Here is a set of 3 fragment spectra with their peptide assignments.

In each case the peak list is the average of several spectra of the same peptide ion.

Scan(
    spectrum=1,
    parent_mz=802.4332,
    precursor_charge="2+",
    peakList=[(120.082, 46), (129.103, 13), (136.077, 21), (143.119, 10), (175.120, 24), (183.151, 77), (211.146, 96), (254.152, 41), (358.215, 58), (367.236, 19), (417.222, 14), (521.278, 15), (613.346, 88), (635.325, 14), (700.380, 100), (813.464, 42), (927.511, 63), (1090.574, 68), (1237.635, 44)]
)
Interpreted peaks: 175.120 (y1 +R); 417.222 (y3 +NQ); 613.346 (y5 +PV); 700.380 (y6 +S); 813.464 (y7 +L); 927.511 (y8 +N); 1090.574 (y9 +Y); 1237.635 (y10 +F); 254.152 (b2 +(+43.01)-LP); 367.236 (b3 +L); 129.103 (a1); 183.151 (internal PL-CO); 211.146 (internal PL); 358.215 (internal PLF); 521.278 (internal PLFY); 635.325 (internal PLFYN); 120.082 (Imm-F); 136.077 (Imm-Y)
Putative IDs:
1. (+43.01)-LPLFYNLSPVNQR - firm

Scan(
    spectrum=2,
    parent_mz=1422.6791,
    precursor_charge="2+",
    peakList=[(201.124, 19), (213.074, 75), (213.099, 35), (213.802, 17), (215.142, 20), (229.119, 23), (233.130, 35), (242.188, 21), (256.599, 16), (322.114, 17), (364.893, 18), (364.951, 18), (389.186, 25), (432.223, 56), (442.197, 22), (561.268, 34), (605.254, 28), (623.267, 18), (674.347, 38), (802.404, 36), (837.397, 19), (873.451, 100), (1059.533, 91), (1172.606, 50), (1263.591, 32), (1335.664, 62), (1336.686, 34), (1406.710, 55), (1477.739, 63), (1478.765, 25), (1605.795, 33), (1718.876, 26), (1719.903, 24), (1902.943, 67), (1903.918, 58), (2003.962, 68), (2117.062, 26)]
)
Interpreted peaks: 432.223 (y4); 561.268 (y5 +E); 674.347 (y6 +L); 802.404 (y7 +Q); 873.451 (y8 +A); 1059.533 (y9 +W); 1172.606 (y10 +L); 1335.664 (y11 +Y); 1406.710 (y12 +A); 1477.739 (y13 +A); 1605.795 (y14 +Q); 1718.876 (y15 +L); 229.119 (b2 +DI); 623.267 (b6); 1902.943 (y17-H2O); 1903.918 (y17-NH3); 442.197 (b5-H2O); 605.254 (b6-H2O); 201.124 (a2); 389.186 (internal LM(+57.02)S); 1336.686 (y11 iso1); 1478.765 (y13 iso1); 1719.903 (y15 iso1)
Putative IDs:
1. DIGSSYLM(+57.02)SDLQAAYLWAQLEAADR - good

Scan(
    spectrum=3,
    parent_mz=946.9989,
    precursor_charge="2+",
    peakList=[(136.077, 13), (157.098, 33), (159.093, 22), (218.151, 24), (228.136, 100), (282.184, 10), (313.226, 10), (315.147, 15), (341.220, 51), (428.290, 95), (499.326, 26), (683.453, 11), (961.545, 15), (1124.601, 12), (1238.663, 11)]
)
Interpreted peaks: 218.151 (y2 +AK); 428.290 (y4 +PL); 499.326 (y5 +A); 683.453 (y7 +AL); 961.545 (y9 +YD); 1124.601 (y10 +Y); 1238.663 (y11 +N); 157.098 (b1 +(+43.01)-L); 228.136 (b2 +A); 341.220 (b3 +L); 313.226 (a3); 282.184 (internal LAP); 315.147 (internal WQ); 136.077 (Imm-Y); 159.093 (Imm-W)
Putative IDs:
1. (+43.01)-LALWQNYYDALAPLAK - firm

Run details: The biological material was derived from Escherichia coli. The fragmentation method was HCD.